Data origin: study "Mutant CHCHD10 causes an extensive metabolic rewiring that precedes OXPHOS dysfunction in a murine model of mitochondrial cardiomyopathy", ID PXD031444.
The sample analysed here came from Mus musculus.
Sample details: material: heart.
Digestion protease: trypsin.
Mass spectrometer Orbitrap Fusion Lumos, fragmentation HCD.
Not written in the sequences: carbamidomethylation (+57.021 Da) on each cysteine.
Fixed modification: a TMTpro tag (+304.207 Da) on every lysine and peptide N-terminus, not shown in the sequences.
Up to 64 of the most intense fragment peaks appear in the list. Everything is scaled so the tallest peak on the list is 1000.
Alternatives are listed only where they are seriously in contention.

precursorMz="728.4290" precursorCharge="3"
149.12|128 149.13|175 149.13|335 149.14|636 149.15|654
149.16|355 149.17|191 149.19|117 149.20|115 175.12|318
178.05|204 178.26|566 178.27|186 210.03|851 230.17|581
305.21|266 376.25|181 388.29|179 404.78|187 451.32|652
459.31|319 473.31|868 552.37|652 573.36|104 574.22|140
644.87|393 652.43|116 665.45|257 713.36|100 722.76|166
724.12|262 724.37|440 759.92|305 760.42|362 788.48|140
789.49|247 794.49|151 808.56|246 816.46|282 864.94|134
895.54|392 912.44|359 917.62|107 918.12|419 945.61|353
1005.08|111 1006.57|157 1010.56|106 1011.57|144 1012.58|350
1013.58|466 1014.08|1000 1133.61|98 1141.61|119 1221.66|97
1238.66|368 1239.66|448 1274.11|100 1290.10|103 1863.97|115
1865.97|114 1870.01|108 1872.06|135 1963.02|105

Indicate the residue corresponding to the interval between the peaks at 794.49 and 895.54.
Gap of 101.05 observed, consistent with residue mass 101.05 for threonine (T).

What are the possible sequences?
AKHPMDTEITK
Confidence: almost certain, 99%
Other possibilities: none in contention

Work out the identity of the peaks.
cleaved tag 305.21 | b1 376.25 | b2++ 404.78 | y1 451.32 | b3++ 473.31 | y2 552.37 | int(PMDTE) 574.22 | b6++ 644.87 | y3 665.45 | precursor-NH3+++ 722.76 | b8++ 759.92 | b8++ iso1 760.42 | y4 794.49 | b2 808.56 | b9++ 816.46 | y5 895.54 | a3 917.62 | b3 945.61 | y6 1010.56 | y7 1141.61 | y8 1238.66 | y8 iso1 1239.66

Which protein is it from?
AP-2 complex subunit alpha-2 (Ap2a2, P17427), residues 856 to 866.

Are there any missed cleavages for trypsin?
Missed after K2; count 1.

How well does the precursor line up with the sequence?
The error is +2.3 ppm relative to the theoretical m/z of 728.4273.